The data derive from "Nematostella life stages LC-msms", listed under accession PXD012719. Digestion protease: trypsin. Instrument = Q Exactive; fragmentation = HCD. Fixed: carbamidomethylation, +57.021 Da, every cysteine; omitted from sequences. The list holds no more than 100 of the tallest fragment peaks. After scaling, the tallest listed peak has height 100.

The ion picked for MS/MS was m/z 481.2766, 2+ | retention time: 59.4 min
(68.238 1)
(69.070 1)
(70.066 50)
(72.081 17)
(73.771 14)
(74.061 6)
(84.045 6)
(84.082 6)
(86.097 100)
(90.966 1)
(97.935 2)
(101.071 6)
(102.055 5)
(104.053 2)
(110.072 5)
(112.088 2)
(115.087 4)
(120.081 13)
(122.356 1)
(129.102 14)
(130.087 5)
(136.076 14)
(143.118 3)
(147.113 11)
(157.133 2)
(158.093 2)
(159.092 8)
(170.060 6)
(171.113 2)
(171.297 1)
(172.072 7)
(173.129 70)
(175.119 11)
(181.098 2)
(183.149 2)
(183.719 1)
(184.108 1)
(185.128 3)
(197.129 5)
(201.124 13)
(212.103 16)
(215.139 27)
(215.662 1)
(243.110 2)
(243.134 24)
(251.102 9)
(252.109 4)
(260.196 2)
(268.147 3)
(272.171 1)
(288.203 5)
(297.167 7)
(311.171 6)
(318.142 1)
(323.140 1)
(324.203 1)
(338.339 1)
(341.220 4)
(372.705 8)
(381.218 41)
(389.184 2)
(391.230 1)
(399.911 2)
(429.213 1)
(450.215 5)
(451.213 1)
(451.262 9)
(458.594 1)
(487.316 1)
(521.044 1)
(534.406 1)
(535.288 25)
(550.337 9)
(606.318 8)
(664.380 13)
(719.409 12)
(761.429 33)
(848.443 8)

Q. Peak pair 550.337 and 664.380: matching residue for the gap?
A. A residue mass of 114.043, that of asparagine (N), matches the observed gap of 114.043.

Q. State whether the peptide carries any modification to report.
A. Negative.

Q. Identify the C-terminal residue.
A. Arginine (R).

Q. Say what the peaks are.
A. 175.119 (y1), 288.203 (y2), 451.262 (y3), 550.337 (y4), 664.380 (y5), 761.429 (y6), 381.218 (y6++), 201.124 (b2), 158.093 (y1-NH3), 372.705 (y6-NH3++), 74.061 (a1), 173.129 (a2), 184.108 (int(PN-CO)), 197.129 (int(VP)), 212.103 (int(PN)), 311.171 (int(VPN)), 70.066 (imm P), 72.081 (imm V), 86.097 (imm L/I), 112.088 (imm R-NH3), 136.076 (imm Y)

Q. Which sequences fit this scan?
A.
  TVPNVYIR, 0.99

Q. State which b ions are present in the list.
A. b2.

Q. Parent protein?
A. thioredoxin-disulfide reductase (NADPH) (NEMVEDRAFT_v1g188544, A7SDH7), residues 71 to 78.